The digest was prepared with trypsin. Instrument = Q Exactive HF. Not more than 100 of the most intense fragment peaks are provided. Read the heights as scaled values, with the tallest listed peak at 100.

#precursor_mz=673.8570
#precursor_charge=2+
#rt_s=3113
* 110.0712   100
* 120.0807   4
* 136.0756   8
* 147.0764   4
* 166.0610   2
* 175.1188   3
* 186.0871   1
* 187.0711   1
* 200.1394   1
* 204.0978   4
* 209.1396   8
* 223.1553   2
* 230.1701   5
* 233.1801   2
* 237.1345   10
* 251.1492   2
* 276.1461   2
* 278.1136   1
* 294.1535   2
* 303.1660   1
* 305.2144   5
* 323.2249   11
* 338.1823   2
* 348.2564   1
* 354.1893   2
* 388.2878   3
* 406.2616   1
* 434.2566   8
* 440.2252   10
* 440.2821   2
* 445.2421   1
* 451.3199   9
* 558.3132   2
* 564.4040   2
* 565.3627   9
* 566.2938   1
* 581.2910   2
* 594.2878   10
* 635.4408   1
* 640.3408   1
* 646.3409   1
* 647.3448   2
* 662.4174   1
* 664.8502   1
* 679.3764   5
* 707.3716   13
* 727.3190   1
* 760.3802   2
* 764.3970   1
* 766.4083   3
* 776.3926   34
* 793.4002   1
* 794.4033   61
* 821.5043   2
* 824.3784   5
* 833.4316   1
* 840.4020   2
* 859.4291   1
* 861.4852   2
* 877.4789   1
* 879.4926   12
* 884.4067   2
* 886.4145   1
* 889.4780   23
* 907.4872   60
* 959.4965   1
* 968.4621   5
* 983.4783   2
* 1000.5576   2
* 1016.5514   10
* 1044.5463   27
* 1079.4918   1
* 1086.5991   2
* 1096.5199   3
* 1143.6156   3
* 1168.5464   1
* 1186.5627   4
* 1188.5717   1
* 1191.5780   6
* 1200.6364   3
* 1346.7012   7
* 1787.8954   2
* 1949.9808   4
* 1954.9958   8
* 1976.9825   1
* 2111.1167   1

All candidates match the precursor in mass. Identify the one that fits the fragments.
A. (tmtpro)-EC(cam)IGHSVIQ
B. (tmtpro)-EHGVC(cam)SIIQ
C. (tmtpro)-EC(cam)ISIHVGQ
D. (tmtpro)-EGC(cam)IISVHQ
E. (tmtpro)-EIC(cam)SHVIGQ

Best fit: C
Matched b and y ions per candidate: 7 for A, 4 for B, 13 for C, 5 for D and 8 for E.

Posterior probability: 99%
Annotated peaks:
147.08 y1
204.10 y2
303.17 y3
440.23 y4
640.34 y6
434.26 b1
594.29 b2
707.37 b3
794.40 b4
907.49 b5
1044.55 b6
1143.62 b7
1200.64 b8
186.09 y2-H2O
187.07 y2-NH3
776.39 b4-H2O
889.48 b5-H2O
406.26 a1
566.29 a2
679.38 a3
766.41 a4
879.49 a5
1016.55 a6
664.85 parent-H2O 2+
1346.70 parent
209.14 int(HV-CO)
223.16 int(IH-CO)
237.13 int(HV)
251.15 int(IH)
294.15 int(HVG)
338.18 int(SIH)
110.07 Imm-H
305.21 whole tag